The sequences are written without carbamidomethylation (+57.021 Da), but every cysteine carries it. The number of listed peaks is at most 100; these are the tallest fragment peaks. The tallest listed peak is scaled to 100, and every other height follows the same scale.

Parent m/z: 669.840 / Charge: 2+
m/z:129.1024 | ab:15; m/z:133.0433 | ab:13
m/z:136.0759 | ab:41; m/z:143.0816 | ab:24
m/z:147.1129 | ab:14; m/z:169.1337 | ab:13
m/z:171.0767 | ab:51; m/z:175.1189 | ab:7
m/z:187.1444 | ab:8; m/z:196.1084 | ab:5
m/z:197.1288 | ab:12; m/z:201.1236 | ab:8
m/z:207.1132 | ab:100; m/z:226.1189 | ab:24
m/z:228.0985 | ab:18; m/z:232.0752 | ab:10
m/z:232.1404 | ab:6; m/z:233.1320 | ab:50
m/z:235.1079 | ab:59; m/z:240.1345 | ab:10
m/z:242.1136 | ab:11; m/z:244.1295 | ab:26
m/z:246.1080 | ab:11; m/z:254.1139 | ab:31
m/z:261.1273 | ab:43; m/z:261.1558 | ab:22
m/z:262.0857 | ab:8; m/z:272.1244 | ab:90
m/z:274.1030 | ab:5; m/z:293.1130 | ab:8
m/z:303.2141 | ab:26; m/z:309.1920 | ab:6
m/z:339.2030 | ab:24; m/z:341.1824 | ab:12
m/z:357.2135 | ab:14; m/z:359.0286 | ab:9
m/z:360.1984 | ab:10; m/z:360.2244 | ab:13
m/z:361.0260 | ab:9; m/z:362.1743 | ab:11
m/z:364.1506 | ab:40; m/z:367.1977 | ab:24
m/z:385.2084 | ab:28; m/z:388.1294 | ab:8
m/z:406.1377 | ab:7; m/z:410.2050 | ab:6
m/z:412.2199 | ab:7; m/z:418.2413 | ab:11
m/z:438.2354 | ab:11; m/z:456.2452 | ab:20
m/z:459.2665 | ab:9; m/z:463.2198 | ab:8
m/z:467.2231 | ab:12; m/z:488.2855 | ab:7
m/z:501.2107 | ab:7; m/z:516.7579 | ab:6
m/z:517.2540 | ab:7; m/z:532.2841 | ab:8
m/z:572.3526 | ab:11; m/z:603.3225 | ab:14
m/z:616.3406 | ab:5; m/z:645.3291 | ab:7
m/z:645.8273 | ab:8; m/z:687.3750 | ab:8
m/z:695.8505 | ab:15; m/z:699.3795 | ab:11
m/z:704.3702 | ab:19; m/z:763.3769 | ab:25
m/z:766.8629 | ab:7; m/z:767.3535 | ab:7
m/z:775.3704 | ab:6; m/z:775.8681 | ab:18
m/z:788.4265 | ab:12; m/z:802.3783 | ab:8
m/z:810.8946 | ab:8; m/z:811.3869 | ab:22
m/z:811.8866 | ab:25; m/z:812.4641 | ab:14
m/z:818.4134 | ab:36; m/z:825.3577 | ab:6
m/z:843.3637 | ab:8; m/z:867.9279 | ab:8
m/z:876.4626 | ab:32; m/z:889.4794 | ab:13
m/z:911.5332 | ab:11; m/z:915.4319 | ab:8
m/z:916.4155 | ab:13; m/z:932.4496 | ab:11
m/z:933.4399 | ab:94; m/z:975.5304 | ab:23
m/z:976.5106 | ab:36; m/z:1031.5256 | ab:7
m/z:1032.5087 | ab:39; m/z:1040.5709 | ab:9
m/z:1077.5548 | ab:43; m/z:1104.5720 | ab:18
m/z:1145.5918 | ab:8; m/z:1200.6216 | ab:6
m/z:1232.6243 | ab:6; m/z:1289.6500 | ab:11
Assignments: 147.11 (y1); 261.16 (y2); 360.22 (y3); 488.29 (y4); 616.34 (y5); 763.38 (y6); 876.46 (y7); 975.53 (y8); 1104.57 (y9); 235.11 (b2); 364.15 (b3); 463.22 (b4); 129.10 (y1-H2O); 244.13 (y2-NH3); 699.38 (y6-CH4SO); 812.46 (y7-CH4SO); 911.53 (y8-CH4SO); 1040.57 (y9-CH4SO); 207.11 (a2); 136.08 (Y immonium)
Ranking:
  AYEVLM[Oxidation]QQVNK (confidence 99%)
Mods: oxidation on M6
Chemical formula: C58H95N15O19S
Theoretical neutral mass: 1337.6649 Da
Matched intensity: 27%
Backbone bonds with an ion: 9 of 10
From protein: Carboxyl-terminal-processing protease (prc, P73458)
Position in protein: 409-419
Organism: Synechocystis sp.
Residues whose order the peaks leave open: A1-Y2
Likely also present: M[Oxidation]LTSTTDIVQGR, 2+, precursor 669.34. Ions: 175.12 (y1); 232.14 (y2); 261.13 (b2); 360.20 (y3); 362.17 (b3); 459.27 (y4); 572.35 (y5); 687.38 (y6); 788.43 (y7); 889.48 (y8); 976.51 (y9); 1077.55 (y10)

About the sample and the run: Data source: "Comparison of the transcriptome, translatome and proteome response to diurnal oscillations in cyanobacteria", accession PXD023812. Source species: Synechocystis sp. PCC 6803 substr. GT-I. The study asks why oscillating transcription under day-night cycles does not translate into oscillating protein levels in cyanobacteria. Synechocystis sp. PCC 6803 was grown in a turbidostat photobioreactor under an artificial sinusoidal day-night light regime and sampled at five diurnal time points in duplicate. The runs are the shotgun proteomics layer of a transcriptome, translatome and proteome comparison. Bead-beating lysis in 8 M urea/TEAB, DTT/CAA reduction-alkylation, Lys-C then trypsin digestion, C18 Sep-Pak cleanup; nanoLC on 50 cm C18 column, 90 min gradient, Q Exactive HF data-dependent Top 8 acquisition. The proteins had been digested by trypsin. These are HCD spectra acquired on Q Exactive HF.